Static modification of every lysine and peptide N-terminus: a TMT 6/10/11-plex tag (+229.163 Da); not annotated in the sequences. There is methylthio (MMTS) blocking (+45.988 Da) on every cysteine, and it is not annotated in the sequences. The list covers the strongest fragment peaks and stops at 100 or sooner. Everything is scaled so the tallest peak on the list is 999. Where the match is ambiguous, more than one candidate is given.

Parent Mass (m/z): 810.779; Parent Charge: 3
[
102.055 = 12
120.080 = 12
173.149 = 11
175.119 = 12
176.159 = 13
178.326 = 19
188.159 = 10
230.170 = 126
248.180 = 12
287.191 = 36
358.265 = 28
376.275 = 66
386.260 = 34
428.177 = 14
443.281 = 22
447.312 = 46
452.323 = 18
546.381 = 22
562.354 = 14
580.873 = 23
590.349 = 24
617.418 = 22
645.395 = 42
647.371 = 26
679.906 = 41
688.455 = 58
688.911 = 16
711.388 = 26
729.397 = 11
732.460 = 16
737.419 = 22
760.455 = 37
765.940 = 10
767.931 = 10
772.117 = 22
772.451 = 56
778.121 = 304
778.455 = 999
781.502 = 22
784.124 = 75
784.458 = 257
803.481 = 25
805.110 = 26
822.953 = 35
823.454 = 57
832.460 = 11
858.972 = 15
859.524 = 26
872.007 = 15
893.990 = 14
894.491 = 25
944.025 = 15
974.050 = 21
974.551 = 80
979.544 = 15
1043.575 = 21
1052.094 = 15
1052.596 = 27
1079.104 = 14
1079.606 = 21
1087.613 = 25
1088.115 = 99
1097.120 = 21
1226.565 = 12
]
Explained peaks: 376.275: y1 +K, 447.312: y2 +A, 546.381: y3 +V, 617.418: y4 +A, 688.455: y5 +A, 803.481: y6 +D, 580.873: y7++ +K, 645.395: y8++ +E, 287.191: b1 +G, 386.260: b2 +V, 443.281: b3 +G, 590.349: b4 +F, 647.371: b5 +G, 760.455: b6 +L, 859.524: b7 +V, 974.551: b8 +D, 679.906: y9-H3PO4++, 737.419: y10-H3PO4++, 872.007: y13-H3PO4++, 974.050: y15-H3PO4++, 1043.575: b9-H3PO4, 822.953: b12-H3PO4++, 893.990: b14-H3PO4++, 358.265: a2, 562.354: a4, 732.460: a6, 778.121: parent-H3PO4+++, 805.110: parent-NH3+++, 102.055: E immonium, 120.080: F immonium, 230.170: whole tag, 823.454: b12-H3PO4++ isotope, 894.491: b14-H3PO4++ isotope
First choice: GVGFGLVDS(ph)EKDAAVAK
Confidence: very strong, 99%
Explained intensity: 42%
Bond coverage: 16 of 16
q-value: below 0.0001
Species: Mus musculus
Measured neutral mass: 2429.315 Da

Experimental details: Species: Mus musculus. Experimental condition: strain: C57BL/6J; material: quadriceps muscle; extract: TiO2 phosphopeptide enrichment (acetyl-lysine flow-through); sex: female; mixed groups: young, aged, aged + Corylin, pooled reference. Proteins were proteolysed with trypsin. Source instrument: Orbitrap Fusion Lumos.